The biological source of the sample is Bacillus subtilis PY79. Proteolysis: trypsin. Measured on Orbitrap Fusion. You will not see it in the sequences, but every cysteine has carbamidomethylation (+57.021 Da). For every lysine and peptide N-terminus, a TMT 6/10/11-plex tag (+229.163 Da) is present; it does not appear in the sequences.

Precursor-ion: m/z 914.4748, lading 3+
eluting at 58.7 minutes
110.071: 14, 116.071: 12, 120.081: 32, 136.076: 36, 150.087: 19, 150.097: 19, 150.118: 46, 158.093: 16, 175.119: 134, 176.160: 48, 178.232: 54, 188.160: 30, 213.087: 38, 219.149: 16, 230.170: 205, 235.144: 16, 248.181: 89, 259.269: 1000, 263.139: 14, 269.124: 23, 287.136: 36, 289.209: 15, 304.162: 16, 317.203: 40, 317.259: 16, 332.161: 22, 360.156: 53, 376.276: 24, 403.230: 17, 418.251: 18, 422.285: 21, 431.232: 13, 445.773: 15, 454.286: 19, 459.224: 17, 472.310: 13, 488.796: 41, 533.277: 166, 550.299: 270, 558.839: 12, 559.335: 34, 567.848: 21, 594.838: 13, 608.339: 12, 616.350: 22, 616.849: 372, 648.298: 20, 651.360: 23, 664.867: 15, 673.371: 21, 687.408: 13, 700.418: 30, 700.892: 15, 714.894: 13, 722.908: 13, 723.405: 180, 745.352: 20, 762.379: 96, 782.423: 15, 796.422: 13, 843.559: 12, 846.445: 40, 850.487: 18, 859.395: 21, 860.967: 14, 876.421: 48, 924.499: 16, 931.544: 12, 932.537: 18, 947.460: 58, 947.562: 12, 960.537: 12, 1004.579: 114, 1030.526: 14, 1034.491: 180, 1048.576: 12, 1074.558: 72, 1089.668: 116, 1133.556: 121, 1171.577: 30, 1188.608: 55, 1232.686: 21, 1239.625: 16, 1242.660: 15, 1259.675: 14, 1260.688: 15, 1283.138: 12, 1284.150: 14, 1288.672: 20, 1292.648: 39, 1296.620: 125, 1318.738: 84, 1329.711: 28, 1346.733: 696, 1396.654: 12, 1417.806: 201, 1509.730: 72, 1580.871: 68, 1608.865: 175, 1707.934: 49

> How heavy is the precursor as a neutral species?
Evaluating 3 × (m/z − 1.00728) gives 2740.403 Da.

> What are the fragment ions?
120.08 [imm. F]; 136.08 [imm. Y]; 158.09 [y1-NH3+]; 175.12 [y1+]; 213.09 [internal PD]; 230.17 [cleaved tag]; 235.14 [internal VY-CO]; 263.14 [internal VY]; 287.14 [y2-NH3+]; 289.21 [a1+]; 304.16 [y2+]; 317.20 [b1+]; 360.16 [internal PDF]; 403.23 [y3+]; 418.25 [b2+]; 445.77 [b4++]; 459.22 [internal PDFV]; 472.31 [internal KN]; 533.28 [b3+]; 550.30 [y4+]; 559.34 [b6++]; 608.34 [b7-NH3++]; 616.85 [b7++]; 648.30 [y5-NH3+]; 664.87 [b8-H2O++]; 700.42 [internal DKNI]; 714.89 [b9-NH3++]; 723.41 [b9++]; 745.35 [y6-NH3+]; 762.38 [y6+]; 796.42 [b10-NH3++]; 859.40 [y7-NH3+]; 876.42 [y7+]; 924.50 [b13-H2O++]; 947.46 [y8+]; 1004.58 [b5+]; 1034.49 [y9+]; 1133.56 [y10+]; 1232.69 [b7+]; 1284.15 [b19++]; 1296.62 [y11+]; 1318.74 [a8+]; 1329.71 [b8-NH3+]; 1346.73 [b8+]; 1509.73 [y13+]; 1580.87 [a10+]; 1608.87 [b10+]; 1707.93 [b11+]

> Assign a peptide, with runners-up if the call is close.
STDKNIDNVYVSANPDFVER
Estimated probability: 99%

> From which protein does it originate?
Probable spore germination lipoprotein YhcN (yhcN, P54598), residues 137 to 156.

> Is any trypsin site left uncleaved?
It contains 1, located after K4.